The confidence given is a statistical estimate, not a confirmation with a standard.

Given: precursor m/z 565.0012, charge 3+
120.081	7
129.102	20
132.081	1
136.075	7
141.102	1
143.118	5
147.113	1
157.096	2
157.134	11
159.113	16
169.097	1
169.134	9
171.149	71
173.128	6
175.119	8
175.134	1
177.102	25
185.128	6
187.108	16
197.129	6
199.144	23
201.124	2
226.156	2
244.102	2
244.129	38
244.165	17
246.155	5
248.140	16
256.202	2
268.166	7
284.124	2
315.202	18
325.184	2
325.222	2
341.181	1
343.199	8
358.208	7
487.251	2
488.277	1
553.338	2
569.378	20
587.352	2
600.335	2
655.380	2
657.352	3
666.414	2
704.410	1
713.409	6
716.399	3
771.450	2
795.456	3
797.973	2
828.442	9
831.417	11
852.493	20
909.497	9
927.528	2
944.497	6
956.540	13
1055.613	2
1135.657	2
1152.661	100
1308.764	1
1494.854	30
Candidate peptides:
- VVSVGVPVKDLLENPK 0.99
PTMs: none
Bonds covered: 12 of 15
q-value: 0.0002
Protein match: Alanine--tRNA ligase (ALA1, A0A2J8DPF8)
Protein positions: 692-707
Taxon: Verticillium dahliae
Neutral mass: 1691.982 Da
Residues whose order the peaks leave open: G5-V6, D10-L11
Fragment annotation: [(1152.661, "y10"), (171.149, "a2"), (244.129, "y4++"), (1494.854, "y14"), (199.144, "b2"), (129.102, "y1-H2O"), (244.165, "y2"), (159.113, "int. VS-CO"), (187.108, "int. VS"), (956.540, "y8"), (828.442, "y7"), (169.134, "int. VP-CO"), (343.199, "int. VKD"), (268.166, "b3-H2O"), (358.208, "y3"), (197.129, "int. VP"), (1055.613, "y9"), (226.156, "y2-H2O"), (600.335, "y5"), (487.251, "y4"), (325.222, "int. PVK"), (157.096, "int. VG"), (553.338, "int. PVKDL"), (666.414, "int. PVKDLL"), (704.410, "y13++"), (169.097, "int. VS-H2O"), (1308.764, "y12"), (341.181, "y3-NH3"), (147.113, "y1")]

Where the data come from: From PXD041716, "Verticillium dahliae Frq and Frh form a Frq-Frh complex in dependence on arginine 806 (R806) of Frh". The biological material was derived from Verticillium dahliae JR2. Sample details: strain: JR2; material: mycelium; medium: simulated xylem medium; time: 2 days; extract: GFP pull-down eluate. Digestion protease: trypsin. The spectra were recorded on Q Exactive HF. Processing: isotope clusters collapsed and converted to charge 1; other peaks left as measured.